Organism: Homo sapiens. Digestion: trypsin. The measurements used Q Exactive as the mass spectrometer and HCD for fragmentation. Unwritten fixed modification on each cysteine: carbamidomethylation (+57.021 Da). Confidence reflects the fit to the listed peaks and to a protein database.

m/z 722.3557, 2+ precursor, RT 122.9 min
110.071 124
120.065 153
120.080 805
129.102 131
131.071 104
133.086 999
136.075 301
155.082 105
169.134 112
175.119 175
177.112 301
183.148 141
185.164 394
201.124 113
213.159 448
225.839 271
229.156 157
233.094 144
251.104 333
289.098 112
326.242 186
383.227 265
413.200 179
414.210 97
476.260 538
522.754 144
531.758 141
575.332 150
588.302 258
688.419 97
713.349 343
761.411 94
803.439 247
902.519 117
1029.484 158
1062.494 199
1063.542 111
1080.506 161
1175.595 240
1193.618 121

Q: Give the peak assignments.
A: y(1) 120.065, y(2) 251.104, b(2) 213.159, b(3) 326.242, b(6) 761.411, b(9) 1080.506, b(10) 1193.618, y(2)-H2O 233.094, b(9)-H2O 1062.494, b(10)-H2O 1175.595, a(2) 185.164, p-H2O++ 713.349, imm F 120.080

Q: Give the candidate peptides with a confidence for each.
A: VLLFCQMTSLMT
Assignment confidence: 0.99

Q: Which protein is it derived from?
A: SWI/SNF-related matrix-associated actin-dependent regulator of chromatin subfamily A member 2 (SMARCA2, P51531), residues 1069 to 1080; it is shared, with other genes numbering 1.

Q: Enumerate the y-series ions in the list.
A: y1 and y2.

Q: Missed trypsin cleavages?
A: It has none.

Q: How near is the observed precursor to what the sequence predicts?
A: The expected m/z is 722.3559, making the error -0.2 ppm.